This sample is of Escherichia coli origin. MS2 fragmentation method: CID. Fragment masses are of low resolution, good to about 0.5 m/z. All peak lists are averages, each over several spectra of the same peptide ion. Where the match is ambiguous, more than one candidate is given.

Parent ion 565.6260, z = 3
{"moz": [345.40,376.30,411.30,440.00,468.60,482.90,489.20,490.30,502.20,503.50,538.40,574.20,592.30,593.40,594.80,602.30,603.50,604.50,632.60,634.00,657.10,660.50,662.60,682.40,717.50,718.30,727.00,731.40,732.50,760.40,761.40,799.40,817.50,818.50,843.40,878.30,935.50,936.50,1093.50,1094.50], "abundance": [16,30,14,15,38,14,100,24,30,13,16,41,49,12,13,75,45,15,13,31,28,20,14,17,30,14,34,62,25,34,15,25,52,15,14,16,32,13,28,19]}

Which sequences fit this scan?
- LESVYPAGFELLDGGK [very strong, 99%]

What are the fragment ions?
376.30 → y4
489.20 → y5 +L
602.30 → y6 +L
731.40 → y7 +E
440.00 → y8++ +F
935.50 → y9 +G
468.60 → y9++
634.00 → y12++ +YPA
727.00 → y14++ +SV
592.30 → b5
345.40 → b6++ +P
760.40 → b7 +A
817.50 → b8 +G
482.90 → b9++ +F
1093.50 → b10 +E
660.50 → b12++ +LL
411.30 → b4-H2O
799.40 → b8-H2O
538.40 → b10-H2O++
594.80 → b11-H2O++
490.30 → y5 iso1
593.40 → b5 iso1
732.50 → y7 iso1
761.40 → b7 iso1
818.50 → b8 iso1
936.50 → y9 iso1
1094.50 → b10 iso1

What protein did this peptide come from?
Phosphate acyltransferase (plsX, P27247), residues 336 to 351.

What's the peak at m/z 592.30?
That peak, m/z 592.30, is b5: the first 5 residues (LESVY), charge 1+.

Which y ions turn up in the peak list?
y4, y5, y6, y7, y8, y9, y12 and y14.